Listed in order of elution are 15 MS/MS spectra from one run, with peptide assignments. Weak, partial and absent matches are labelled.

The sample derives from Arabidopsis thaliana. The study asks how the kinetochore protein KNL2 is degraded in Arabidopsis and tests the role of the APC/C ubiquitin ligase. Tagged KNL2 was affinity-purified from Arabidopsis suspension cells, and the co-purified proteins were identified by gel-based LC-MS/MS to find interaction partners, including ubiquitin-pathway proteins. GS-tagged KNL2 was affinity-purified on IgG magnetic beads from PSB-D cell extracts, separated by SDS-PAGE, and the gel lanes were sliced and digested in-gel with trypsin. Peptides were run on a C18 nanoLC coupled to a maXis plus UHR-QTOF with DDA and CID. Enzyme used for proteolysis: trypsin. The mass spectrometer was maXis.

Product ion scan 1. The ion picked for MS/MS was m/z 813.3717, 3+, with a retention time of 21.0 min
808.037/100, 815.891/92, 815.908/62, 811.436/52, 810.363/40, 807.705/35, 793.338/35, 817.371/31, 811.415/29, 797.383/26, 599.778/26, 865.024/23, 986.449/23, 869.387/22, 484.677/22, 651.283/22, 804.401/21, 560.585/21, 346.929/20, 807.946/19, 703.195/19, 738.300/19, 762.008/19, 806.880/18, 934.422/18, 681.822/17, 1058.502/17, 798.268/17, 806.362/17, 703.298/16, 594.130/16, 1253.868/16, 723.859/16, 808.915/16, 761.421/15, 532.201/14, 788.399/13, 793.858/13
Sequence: none found
Measured neutral mass: 2437.093 Da

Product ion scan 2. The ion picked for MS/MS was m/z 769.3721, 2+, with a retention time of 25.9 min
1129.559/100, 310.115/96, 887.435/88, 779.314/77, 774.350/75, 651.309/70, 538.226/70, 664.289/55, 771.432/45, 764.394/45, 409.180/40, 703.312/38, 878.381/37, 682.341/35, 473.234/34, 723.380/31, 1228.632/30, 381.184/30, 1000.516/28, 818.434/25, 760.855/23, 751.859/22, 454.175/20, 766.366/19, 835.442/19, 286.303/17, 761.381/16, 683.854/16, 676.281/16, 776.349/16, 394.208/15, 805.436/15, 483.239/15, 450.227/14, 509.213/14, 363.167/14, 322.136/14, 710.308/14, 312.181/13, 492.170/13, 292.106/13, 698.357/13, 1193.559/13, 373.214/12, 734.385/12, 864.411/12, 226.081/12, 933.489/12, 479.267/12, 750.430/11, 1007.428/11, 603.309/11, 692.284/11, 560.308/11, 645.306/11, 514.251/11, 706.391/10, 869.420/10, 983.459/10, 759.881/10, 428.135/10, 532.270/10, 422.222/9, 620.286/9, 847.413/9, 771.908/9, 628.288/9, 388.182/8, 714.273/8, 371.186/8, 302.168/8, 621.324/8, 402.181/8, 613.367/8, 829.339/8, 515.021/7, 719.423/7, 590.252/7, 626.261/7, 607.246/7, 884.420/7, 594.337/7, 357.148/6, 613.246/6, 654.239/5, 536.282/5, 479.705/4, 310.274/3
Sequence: none found
Measured neutral mass: 1536.730 Da

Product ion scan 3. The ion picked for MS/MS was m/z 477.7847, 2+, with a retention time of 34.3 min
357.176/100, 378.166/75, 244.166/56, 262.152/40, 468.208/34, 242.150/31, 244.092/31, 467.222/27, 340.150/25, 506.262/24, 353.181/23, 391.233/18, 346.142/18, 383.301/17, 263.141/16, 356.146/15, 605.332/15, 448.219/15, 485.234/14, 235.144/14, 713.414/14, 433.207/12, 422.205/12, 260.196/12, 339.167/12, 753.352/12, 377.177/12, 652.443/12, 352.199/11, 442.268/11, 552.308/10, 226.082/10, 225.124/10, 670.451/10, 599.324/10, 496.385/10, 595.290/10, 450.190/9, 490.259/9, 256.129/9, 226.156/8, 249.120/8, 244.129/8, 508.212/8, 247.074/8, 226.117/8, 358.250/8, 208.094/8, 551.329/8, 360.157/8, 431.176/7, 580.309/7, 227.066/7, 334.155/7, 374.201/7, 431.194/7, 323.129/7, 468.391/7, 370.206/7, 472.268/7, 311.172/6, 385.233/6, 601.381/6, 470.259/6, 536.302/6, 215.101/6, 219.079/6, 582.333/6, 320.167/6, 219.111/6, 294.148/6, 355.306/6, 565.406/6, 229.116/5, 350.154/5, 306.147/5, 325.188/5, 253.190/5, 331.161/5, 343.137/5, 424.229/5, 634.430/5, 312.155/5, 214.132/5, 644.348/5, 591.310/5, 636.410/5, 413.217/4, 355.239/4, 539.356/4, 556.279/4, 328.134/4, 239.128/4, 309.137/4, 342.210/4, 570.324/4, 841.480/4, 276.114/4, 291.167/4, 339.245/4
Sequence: IQLQDIPK 60%
Measured neutral mass: 953.555 Da
Assignments: 225.12 -> b_2-NH3; 226.16 -> y_2-H2O; 242.15 -> b_2; 244.17 -> y_2; 355.24 -> b_3; 472.27 -> y_4; 580.31 -> b_5-H2O; 582.33 -> y_5-H2O; 713.41 -> y_6; 841.48 -> y_7
Probably mixed in: TPSAFWDK (2+), giving 357.18 -> b_4; 448.22 -> y_3; 595.29 -> y_4; 753.35 -> y_6

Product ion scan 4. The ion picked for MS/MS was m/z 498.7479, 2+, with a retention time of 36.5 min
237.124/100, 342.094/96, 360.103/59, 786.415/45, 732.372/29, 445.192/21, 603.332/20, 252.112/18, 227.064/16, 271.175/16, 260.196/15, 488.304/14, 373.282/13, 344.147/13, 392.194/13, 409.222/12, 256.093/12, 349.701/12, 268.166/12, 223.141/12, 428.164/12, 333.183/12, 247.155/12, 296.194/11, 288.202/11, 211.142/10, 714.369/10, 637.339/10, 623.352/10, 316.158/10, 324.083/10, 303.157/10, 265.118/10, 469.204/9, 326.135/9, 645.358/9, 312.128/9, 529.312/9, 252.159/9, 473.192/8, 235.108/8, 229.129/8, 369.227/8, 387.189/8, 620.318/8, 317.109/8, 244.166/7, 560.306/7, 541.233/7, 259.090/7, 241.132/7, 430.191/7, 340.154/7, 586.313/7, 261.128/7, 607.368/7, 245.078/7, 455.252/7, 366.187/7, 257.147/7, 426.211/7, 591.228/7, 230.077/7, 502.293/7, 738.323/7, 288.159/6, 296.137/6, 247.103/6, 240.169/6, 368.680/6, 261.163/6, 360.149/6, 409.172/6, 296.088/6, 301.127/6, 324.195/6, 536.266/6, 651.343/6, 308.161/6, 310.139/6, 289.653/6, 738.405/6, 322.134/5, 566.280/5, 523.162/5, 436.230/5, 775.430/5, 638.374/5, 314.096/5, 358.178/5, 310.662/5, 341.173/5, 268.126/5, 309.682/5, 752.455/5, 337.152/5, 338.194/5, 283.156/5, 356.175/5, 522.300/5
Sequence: TYEDDLLK 75%
Measured neutral mass: 995.481 Da
Assignments: 237.12 -> a_2; 247.10 -> b_2-H2O; 260.20 -> y_2; 265.12 -> b_2; 342.09 -> EDD-H2O internal; 344.15 -> DDL internal; 358.18 -> y_6-NH3++; 360.10 -> EDD internal; 373.28 -> y_3; 488.30 -> y_4; 523.16 -> YEDD internal; 586.31 -> y_5-NH3; 603.33 -> y_5; 714.37 -> y_6-H2O; 732.37 -> y_6

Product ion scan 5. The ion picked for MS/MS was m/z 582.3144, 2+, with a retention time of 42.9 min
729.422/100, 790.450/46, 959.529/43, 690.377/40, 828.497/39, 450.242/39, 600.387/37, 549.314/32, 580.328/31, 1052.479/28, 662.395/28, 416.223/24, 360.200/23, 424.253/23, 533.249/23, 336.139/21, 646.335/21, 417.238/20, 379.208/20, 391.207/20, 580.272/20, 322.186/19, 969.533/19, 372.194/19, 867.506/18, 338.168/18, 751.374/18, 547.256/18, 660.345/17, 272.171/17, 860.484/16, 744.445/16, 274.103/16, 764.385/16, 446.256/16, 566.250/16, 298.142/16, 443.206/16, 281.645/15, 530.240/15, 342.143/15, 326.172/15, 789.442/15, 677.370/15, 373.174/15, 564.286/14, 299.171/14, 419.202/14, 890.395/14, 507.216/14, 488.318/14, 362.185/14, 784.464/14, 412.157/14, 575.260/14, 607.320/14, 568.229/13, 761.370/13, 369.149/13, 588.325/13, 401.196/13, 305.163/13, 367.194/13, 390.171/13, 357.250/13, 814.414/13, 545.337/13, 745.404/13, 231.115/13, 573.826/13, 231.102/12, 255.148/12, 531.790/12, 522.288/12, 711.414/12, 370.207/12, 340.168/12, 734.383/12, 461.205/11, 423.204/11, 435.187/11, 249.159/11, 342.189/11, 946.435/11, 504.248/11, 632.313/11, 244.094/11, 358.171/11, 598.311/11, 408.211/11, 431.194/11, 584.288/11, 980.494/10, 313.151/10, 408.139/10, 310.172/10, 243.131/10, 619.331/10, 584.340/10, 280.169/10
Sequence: unidentified
Measured neutral mass: 1162.614 Da

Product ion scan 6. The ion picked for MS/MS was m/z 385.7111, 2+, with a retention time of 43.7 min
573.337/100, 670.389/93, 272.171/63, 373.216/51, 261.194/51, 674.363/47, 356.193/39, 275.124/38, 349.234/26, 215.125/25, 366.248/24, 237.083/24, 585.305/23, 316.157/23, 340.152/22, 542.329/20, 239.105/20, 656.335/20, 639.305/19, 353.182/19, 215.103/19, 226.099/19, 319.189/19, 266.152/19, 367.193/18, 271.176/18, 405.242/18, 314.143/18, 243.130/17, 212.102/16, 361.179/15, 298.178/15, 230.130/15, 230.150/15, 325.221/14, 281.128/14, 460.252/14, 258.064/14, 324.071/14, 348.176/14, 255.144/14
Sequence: GGVPSTPR 60%
Measured neutral mass: 769.408 Da
Assignments: 255.14 -> y_2-NH3; 272.17 -> y_2; 356.19 -> y_3-NH3; 373.22 -> y_3; 460.25 -> y_4

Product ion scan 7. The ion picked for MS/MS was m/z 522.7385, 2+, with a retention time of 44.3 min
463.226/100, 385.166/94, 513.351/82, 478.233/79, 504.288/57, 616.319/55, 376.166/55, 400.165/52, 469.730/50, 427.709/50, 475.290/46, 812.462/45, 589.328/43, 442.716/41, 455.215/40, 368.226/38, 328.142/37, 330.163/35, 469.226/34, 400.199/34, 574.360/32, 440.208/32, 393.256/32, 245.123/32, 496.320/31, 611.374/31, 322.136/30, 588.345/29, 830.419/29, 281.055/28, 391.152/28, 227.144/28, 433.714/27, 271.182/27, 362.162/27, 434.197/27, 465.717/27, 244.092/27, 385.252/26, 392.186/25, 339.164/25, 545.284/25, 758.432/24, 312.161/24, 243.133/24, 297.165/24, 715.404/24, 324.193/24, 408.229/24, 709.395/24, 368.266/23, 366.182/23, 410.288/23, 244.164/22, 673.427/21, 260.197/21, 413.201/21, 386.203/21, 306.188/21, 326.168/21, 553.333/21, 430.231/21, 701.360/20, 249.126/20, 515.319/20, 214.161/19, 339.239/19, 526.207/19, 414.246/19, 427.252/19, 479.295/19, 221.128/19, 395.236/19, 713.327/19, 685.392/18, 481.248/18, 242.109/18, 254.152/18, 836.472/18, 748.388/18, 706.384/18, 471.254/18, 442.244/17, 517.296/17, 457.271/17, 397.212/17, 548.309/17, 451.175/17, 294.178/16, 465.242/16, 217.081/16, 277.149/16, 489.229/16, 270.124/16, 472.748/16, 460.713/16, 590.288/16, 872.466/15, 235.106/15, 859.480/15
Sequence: unassigned
Measured neutral mass: 1043.462 Da

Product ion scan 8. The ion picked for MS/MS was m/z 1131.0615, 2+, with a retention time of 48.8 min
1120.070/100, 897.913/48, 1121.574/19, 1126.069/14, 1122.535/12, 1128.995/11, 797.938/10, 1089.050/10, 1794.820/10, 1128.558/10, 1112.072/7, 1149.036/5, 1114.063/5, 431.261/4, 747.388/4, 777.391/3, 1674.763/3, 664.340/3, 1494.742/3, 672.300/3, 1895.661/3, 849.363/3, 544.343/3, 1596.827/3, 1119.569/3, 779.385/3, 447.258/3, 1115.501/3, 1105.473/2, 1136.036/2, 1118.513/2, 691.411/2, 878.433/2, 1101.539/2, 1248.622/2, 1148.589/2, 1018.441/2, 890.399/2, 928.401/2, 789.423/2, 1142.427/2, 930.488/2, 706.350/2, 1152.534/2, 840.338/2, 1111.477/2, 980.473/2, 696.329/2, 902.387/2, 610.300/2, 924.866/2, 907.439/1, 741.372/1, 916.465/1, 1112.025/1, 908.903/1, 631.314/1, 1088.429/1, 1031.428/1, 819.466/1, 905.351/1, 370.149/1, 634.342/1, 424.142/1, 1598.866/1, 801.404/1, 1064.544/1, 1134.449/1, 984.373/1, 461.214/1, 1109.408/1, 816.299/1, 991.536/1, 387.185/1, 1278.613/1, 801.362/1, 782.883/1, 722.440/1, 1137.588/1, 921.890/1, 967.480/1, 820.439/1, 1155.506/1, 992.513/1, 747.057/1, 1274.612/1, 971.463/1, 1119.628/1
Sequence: AAEYMEIPVRRTDDEPLQK 30%; EEFPEEEKPLMPVALSPYR 20%
The evidence is split between these peptides.
Measured neutral mass: 2260.108 Da
Assignments, assuming the first: 1101.54 -> y_9; 1122.54 -> p-NH3++

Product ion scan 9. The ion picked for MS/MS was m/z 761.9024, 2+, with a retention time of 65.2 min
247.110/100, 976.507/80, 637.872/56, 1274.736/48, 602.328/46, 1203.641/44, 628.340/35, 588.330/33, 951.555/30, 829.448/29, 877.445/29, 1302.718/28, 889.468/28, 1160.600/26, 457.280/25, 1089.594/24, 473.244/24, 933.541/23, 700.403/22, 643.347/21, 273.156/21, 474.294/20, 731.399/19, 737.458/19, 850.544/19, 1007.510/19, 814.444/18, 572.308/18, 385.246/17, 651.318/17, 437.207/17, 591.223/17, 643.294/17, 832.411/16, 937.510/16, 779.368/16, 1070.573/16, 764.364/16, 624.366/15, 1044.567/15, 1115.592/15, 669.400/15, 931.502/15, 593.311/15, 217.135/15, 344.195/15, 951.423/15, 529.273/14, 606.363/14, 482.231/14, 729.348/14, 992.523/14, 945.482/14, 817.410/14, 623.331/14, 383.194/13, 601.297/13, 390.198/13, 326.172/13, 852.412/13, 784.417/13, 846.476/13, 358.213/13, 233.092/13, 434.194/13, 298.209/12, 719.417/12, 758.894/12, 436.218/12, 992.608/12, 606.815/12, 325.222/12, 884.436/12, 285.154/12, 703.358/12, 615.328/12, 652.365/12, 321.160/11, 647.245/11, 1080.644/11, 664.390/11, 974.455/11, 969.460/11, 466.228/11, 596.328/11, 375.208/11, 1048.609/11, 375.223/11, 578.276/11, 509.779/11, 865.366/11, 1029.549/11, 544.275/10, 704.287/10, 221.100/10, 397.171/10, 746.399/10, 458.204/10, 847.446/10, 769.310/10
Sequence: unassigned
Measured neutral mass: 1521.790 Da

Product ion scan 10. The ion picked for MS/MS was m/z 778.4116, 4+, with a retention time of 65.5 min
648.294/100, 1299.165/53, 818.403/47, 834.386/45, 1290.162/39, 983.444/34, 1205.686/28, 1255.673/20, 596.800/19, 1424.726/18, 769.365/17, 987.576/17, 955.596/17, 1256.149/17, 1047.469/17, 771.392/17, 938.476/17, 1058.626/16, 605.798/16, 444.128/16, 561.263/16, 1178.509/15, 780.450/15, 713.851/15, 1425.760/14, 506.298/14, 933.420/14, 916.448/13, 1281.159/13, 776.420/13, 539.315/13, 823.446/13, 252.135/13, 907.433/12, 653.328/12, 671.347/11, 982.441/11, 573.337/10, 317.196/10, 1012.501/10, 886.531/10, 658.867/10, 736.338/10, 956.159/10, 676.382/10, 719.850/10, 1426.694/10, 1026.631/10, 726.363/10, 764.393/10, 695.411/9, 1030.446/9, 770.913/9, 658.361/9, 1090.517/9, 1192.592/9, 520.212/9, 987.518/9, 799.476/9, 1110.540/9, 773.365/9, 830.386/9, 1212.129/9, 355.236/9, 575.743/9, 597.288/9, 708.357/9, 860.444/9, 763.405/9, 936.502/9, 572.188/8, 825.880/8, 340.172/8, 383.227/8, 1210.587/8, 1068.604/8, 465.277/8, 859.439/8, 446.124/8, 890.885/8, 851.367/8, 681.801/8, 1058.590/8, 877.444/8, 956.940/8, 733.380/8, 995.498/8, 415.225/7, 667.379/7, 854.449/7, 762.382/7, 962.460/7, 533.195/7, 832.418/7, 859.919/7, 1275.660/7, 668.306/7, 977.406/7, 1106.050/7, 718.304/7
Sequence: no peptide assigned
Measured neutral mass: 3109.617 Da

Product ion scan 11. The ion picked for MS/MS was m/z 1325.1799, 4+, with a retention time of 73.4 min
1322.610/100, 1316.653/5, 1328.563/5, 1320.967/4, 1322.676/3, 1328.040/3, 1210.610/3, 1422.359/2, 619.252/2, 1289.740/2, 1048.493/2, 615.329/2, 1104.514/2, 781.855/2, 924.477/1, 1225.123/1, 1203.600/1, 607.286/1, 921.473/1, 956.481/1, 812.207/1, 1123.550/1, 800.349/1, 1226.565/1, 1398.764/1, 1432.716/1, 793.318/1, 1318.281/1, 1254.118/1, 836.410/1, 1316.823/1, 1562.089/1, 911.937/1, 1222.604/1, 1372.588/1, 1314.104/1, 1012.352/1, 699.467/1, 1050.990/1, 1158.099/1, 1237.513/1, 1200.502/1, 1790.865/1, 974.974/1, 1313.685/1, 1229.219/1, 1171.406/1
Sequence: unknown
Measured neutral mass: 5296.690 Da

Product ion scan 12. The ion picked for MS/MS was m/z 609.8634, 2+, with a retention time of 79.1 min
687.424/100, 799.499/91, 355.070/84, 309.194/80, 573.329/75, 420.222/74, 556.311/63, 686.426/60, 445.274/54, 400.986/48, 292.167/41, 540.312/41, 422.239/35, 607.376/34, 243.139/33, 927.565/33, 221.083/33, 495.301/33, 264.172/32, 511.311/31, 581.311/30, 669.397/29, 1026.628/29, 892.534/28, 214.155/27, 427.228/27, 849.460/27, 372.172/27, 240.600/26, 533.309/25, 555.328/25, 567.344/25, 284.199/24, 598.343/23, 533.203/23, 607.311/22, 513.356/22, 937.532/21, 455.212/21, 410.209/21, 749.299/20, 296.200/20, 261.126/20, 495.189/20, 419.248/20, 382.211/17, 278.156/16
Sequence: FSGKIPTSLLR 45%
Measured neutral mass: 1217.712 Da
Assignments: 420.22 -> b_4; 533.31 -> b_5; 669.40 -> y_6-NH3; 686.43 -> y_6; 799.50 -> y_7

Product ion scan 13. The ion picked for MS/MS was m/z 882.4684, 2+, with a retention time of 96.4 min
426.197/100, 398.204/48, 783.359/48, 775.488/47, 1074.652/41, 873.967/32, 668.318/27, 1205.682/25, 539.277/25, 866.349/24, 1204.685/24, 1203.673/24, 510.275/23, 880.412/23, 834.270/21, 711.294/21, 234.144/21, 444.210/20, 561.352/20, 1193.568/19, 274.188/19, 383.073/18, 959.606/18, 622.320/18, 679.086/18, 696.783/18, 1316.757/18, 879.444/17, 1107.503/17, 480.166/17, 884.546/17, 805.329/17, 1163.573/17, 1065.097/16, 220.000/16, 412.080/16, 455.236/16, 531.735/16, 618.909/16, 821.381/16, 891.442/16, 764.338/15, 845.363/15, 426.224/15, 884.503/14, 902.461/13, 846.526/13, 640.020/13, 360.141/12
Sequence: no peptide assigned
Measured neutral mass: 1762.922 Da

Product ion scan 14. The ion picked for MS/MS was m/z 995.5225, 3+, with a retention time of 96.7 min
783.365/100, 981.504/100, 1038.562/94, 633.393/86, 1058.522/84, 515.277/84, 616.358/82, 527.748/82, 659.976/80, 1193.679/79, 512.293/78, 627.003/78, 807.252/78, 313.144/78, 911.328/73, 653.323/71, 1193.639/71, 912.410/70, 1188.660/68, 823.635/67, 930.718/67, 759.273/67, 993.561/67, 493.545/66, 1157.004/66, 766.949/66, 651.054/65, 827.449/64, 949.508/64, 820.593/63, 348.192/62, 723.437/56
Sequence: no peptide assigned
Measured neutral mass: 2983.546 Da

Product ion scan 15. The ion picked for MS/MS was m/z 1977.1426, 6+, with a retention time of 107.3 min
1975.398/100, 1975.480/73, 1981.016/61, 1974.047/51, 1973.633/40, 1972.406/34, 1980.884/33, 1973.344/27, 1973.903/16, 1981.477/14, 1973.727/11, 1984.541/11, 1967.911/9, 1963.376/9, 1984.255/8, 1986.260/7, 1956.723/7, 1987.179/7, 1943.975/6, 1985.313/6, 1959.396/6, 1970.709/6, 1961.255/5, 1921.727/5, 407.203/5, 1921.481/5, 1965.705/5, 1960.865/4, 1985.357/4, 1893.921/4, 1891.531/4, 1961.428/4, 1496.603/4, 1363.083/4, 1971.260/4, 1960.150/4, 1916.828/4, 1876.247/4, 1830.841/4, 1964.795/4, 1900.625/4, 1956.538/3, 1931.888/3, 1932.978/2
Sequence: unassigned
Measured neutral mass: 11856.812 Da